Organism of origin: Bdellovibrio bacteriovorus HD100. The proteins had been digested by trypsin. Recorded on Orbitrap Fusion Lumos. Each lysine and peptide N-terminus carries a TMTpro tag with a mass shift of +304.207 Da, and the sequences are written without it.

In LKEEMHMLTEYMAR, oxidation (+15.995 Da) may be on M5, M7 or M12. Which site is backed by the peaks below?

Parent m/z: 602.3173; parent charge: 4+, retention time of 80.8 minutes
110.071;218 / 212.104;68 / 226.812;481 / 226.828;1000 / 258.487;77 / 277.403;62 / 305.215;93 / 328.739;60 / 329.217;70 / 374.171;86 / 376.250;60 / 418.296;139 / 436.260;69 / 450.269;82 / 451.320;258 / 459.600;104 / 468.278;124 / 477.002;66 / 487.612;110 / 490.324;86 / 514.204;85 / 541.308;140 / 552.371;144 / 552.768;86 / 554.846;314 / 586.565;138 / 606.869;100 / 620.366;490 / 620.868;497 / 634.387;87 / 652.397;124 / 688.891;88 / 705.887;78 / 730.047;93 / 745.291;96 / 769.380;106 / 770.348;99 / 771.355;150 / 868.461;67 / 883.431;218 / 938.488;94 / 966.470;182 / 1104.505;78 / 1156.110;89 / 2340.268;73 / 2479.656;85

The location is M7: LKEEMHM(ox)LTEYMAR. A modification at M7 accounts for b6+++ at 459.600, b5++ at 620.366 and b6++ at 688.891, whereas one at M5 does not. Evidence: y6 at 770.348 and y7 at 883.431. Fits M7. Does not fit M12.

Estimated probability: 0.98
Identified fragments: 110.071 imm H | 305.215 whole tag | 418.296 b1 | 459.600 b6+++ | 490.324 b3++ | 554.846 b4++ | 620.366 b5++ | 620.868 b5++ isotope | 688.891 b6++ | 770.348 y6 | 883.431 y7 | 966.470 y8-CH4SO